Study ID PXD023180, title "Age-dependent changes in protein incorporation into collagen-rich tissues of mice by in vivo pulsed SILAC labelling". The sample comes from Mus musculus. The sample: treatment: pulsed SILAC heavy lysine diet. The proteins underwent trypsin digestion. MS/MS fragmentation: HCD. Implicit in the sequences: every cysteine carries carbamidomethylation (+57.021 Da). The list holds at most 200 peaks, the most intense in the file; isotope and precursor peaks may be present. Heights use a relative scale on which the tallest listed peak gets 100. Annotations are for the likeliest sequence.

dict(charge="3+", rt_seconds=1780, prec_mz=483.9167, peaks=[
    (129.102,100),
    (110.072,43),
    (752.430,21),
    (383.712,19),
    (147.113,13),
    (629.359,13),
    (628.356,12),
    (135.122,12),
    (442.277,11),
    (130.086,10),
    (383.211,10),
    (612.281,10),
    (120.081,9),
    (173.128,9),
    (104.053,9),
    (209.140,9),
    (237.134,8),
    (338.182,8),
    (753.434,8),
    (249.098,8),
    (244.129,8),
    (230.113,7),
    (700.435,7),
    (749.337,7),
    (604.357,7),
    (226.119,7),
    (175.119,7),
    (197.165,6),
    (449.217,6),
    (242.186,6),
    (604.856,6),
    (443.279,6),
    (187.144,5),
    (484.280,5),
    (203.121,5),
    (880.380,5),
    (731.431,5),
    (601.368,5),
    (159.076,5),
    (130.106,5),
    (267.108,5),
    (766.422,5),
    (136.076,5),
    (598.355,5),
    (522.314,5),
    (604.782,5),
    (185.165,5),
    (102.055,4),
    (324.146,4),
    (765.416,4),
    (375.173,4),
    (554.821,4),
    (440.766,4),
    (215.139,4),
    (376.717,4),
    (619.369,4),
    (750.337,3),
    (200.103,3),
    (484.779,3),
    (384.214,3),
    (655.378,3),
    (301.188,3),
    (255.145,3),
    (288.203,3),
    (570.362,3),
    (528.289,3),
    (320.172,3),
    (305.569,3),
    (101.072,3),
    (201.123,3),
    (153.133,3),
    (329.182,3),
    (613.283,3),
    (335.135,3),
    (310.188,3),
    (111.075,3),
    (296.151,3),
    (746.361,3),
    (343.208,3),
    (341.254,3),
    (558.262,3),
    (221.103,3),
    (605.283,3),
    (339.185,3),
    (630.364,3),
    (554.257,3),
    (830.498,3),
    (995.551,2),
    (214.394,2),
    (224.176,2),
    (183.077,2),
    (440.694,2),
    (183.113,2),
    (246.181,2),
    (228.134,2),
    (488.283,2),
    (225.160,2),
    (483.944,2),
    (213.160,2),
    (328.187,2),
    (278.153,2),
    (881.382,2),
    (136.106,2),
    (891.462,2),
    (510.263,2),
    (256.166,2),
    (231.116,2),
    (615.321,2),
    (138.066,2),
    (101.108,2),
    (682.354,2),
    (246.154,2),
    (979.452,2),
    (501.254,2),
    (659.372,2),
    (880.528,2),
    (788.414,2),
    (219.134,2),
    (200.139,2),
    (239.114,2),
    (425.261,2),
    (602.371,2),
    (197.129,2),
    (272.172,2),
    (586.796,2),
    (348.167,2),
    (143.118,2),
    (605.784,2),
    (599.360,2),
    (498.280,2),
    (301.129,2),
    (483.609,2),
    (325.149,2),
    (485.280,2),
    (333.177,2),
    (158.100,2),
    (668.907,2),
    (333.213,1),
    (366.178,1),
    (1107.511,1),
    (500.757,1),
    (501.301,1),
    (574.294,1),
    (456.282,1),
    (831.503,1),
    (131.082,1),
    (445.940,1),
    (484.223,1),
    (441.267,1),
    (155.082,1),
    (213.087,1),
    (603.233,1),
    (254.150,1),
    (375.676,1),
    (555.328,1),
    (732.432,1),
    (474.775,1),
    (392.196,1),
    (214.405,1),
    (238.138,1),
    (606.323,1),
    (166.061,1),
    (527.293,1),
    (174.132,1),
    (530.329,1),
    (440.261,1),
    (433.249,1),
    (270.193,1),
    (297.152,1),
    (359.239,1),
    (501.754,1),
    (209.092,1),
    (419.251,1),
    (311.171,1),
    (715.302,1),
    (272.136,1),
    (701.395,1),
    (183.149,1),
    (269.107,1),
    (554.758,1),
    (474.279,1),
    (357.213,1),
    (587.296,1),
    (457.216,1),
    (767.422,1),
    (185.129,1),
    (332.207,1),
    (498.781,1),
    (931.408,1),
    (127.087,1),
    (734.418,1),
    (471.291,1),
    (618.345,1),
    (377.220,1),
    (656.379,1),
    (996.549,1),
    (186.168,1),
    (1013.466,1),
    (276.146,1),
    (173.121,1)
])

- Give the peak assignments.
  147.113: y1, 278.153: y2, 392.196: y3, 449.217: y4, 612.281: y5, 749.337: y6, 375.173: y6(2+), 880.380: y7, 440.694: y7(2+), 979.452: y8, 1107.511: y10, 554.257: y10(2+), 604.782: y11(2+), 242.186: b2, 471.291: b5, 570.362: b6, 701.395: b7, 586.796: b11(2+), 129.102: y1-H2O, 130.086: y1-NH3, 224.176: b2-H2O, 225.160: b2-NH3, 101.108: a1, 228.134: int. GAV, 230.113: int. TGA, 329.182: int. TGAV, 335.135: int. YGN, 104.053: imm. M, 110.072: imm. H, 136.076: imm. Y, 111.075: imm. H M+1, 130.106: y1-H2O M+1, 231.116: int. TGA M+1, 375.676: y6(2+) M+1, 554.758: y10(2+) M+1, 587.296: b11(2+) M+1, 605.283: y11(2+) M+1, 605.784: y11(2+) M+2, 613.283: y5 M+1, 750.337: y6 M+1, 881.382: y7 M+1

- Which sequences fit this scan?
  KLTGAVMHYGNMK
Conf.: confident, 99%